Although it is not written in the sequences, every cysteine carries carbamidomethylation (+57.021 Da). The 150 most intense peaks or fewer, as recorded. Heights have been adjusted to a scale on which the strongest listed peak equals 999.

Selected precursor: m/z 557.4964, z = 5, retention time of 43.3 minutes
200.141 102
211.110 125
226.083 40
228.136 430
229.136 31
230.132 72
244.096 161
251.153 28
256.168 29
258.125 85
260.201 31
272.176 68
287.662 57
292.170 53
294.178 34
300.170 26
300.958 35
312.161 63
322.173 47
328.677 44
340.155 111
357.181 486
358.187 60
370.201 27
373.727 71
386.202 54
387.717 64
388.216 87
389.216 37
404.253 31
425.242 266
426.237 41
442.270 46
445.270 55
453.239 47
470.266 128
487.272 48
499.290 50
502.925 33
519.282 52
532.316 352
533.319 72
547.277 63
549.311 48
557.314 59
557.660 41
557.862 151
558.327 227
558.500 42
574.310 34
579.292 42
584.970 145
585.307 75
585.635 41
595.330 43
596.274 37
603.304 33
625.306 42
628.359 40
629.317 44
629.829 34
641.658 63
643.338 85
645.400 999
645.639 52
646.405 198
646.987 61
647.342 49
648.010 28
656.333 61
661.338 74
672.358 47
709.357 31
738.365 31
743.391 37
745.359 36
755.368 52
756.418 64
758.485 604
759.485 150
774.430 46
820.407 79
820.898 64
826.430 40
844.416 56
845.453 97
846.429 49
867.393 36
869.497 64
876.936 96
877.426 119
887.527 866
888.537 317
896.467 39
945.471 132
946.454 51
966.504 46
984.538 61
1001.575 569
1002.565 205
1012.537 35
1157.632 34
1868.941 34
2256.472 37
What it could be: {"LHHVSSLAWLDEHTLVTTSHDASVK": "high, 99%"}
Modifications: none
Formula: C123H191N35O39
Calculated mass: 2782.4038 Da
Error: +15.0 ppm
Intensity explained: 17%
Cleavages seen: 16 of 24
Peak annotations:
404.253  y4+
519.282  y5+
656.333  y6+
328.677  y6++
844.416  y8+
945.471  y9+
1157.632  y11+
629.829  y12++
820.407  y15++
547.277  y15+++
876.936  y16++
584.970  y16+++
646.987  y17+++
251.153  b2+
388.216  b3+
487.272  b4+
574.310  b5+
287.662  b5++
661.338  b6+
774.430  b7+
387.717  b7++
845.453  b8+
647.342  b17+++
370.201  b3-H2O+
643.338  b6-H2O+
322.173  b6-H2O++
756.418  b7-H2O+
389.216  b3+ isotope
585.307  y16+++ isotope
Further peaks fit a co-eluting peptide: INEILSNALK (2+, m/z 557.84): b2+ 228.136, y2+ 260.201, b3+ 357.181, b4+ 470.266, y6+ 645.400, y7+ 758.485, y8+ 887.527, y9+ 1001.575

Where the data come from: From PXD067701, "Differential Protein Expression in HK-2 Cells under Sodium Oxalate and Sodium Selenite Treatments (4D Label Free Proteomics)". Derived from Homo sapiens. The sample: strain: HK-2; material: cells. Digested with trypsin. Instrument = Q Exactive; fragmentation = HCD.